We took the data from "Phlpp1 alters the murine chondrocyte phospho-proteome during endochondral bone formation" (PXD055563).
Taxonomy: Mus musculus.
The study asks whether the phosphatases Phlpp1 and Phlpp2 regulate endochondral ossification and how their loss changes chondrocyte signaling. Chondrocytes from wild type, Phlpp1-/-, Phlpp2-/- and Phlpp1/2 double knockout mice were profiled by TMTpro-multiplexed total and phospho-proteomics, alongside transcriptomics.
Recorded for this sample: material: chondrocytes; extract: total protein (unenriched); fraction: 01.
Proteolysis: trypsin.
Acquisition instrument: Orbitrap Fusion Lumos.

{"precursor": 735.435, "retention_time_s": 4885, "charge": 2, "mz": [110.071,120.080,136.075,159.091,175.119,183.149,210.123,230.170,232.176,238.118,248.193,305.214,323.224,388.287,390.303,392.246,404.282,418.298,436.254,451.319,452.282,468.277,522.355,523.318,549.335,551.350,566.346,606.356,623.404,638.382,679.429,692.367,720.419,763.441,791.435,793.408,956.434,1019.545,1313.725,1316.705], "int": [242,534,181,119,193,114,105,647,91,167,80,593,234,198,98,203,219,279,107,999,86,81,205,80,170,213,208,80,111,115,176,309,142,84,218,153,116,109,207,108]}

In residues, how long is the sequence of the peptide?
Its length is 7 residues.

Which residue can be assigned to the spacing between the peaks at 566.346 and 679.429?
A difference of 113.083 is observed; it matches leucine or isoleucine (L/I), residue mass 113.084.

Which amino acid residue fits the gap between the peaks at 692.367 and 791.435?
The two peaks differ by 99.068; this matches valine (V), residue mass 99.068.

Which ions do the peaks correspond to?
- 451.319: y1
- 566.346: y2
- 679.429: y3
- 392.246: b1
- 692.367: b3
- 791.435: b4
- 1019.545: b6
- 763.441: a4
- 159.091: imm(W)
- 305.214: cleaved tag

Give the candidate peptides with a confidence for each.
[+304.2071]-SWNVIDK[+304.2071] - 0.99

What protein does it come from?
Lysosomal Pro-X carboxypeptidase (Prcp, Q7TMR0), residues 238 to 244.

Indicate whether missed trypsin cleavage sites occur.
Missed cleavages: none.

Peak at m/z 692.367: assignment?
m/z 692.367 corresponds to b3, i.e. the first 3 residues (SWN), charge 1+.